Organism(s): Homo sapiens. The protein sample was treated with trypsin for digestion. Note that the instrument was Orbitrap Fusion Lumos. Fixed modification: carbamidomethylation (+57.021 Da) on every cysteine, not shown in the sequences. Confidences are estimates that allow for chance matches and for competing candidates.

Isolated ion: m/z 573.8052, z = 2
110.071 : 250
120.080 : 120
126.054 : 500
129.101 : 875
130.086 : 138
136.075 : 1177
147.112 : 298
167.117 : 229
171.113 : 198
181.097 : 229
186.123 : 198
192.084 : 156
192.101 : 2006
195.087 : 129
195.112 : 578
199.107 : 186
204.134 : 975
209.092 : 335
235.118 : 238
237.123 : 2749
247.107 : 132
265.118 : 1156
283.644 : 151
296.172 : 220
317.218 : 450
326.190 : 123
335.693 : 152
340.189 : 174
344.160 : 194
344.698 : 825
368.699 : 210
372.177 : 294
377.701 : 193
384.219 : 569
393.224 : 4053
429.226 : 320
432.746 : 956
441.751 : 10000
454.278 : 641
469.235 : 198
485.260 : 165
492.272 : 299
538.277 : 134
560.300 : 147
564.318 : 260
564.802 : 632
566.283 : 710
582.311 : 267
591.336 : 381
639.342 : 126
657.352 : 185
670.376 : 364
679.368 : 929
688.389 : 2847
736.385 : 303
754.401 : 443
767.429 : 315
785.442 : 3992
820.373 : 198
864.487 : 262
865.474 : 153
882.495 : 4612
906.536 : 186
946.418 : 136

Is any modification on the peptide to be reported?
No, none to report.

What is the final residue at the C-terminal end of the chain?
K, that is, lysine.

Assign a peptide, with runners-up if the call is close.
{"YTPPPHHIGK": "confident, 99%"}

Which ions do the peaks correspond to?
110.071: imm(H) | 129.101: y1-H2O | 130.086: y1-NH3 | 136.075: imm(Y) | 147.112: y1 | 167.117: internal PP-CO | 171.113: internal IG | 181.097: internal TP-H2O | 186.123: y2-H2O | 195.112: internal PP | 199.107: internal TP | 204.134: y2 | 235.118: internal PH | 237.123: a2 | 247.107: b2-H2O | 265.118: b2 | 296.172: y5 2+ | 317.218: y3 | 344.160: b3-H2O | 344.698: y6 2+ | 372.177: internal PHH | 393.224: y7 2+ | 429.226: internal PPPH | 441.751: y8 2+ | 454.278: y4 | 485.260: internal PHHI | 492.272: y9 2+ | 564.802: prec-H2O 2+ | 566.283: internal PPPHH | 582.311: internal PPHHI | 591.336: y5 | 679.368: internal PPPHHI | 688.389: y6 | 785.442: y7 | 865.474: y8-NH3 | 882.495: y8